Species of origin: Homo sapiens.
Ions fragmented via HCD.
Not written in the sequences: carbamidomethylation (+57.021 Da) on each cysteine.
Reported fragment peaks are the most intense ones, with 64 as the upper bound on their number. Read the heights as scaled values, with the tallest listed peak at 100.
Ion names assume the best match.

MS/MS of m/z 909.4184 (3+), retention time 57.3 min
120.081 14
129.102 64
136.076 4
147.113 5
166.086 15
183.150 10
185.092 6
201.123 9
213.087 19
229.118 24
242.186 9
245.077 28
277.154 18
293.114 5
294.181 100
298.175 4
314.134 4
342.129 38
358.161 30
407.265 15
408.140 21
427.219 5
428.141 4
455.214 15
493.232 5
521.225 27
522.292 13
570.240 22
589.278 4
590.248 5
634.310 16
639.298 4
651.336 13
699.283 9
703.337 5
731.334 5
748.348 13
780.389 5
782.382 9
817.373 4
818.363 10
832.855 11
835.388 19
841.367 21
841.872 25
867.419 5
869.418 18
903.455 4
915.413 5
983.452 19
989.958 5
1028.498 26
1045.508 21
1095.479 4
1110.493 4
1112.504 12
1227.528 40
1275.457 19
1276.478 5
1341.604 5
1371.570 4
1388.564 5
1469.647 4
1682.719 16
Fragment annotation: y1 +F at 166.09; y2 +K at 294.18; y3 +I at 407.27; y4 +D at 522.29; y5 +E at 651.34; y6 +M at 782.38; y7 +S at 869.42; y8 +N at 983.45; y9 +E at 1112.50; y10 +D at 1227.53; y12 +EI at 1469.65; y14 2+ +PD at 841.37; y17 2+ +SPL at 989.96; b2 +LD at 229.12; b3 +E at 358.16; b4 +Y at 521.23; b5 +L at 634.31; b6 +N at 748.35; b7 +S at 835.39; b9 +PL at 1045.51; y2-NH3 at 277.15; y9-NH3 at 1095.48; y14-NH3 2+ at 832.86; b6-NH3 at 731.33; b7-H2O at 817.37; b7-NH3 at 818.36; b8-NH3 at 915.41; b9-NH3 at 1028.50; a2 at 201.12; a4 at 493.23; internal-SP at 185.09; internal-PD at 213.09; internal-IK at 242.19; internal-DE at 245.08; internal-EY at 293.11; internal-SPL at 298.18; internal-PDE at 342.13; internal-DEY at 408.14; internal-LPDE at 455.21; internal-PDEID at 570.24; internal-PDEIDE at 699.28; immonium F at 120.08; immonium Y at 136.08; y14 2+ M+1 at 841.87
Proposed sequence: LDEYLNSPLPDEIDENSMEDIKF - secure, 99%
Modifications: none
Chemical formula: C119H180N26O45S
Calculated mass: 2725.2317 Da
Intensity explained: 80%
Bond coverage: 18 of 22
Organism: Homo sapiens
Precursor neutral mass: 2725.233 Da